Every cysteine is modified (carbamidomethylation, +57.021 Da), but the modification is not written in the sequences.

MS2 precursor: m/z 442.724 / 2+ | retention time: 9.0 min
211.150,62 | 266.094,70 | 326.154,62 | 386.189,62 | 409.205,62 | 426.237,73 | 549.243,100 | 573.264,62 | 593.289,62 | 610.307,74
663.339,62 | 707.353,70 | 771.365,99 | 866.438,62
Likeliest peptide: LPTM[+15.9949]NHR
Confidence: 0.99
Could also be: n/a
Share of listed intensity explained: 50%
Stretches of unproven order: T3-M4, H6-R7
Identified fragments: 211.15 (b2), 386.19 (y6++), 409.21 (y3-NH3), 426.24 (y3), 573.26 (b5), 610.31 (y5-CH4SO), 771.37 (y6)

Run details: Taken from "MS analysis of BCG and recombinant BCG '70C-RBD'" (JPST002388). Recorded for this sample: organism: Mycobacterium bovis BCG; medium: Sauton medium; extract: SDS-PAGE gel band, in-gel trypsin digest. The proteins had been digested by trypsin. For these measurements the instrument was TripleTOF 5600.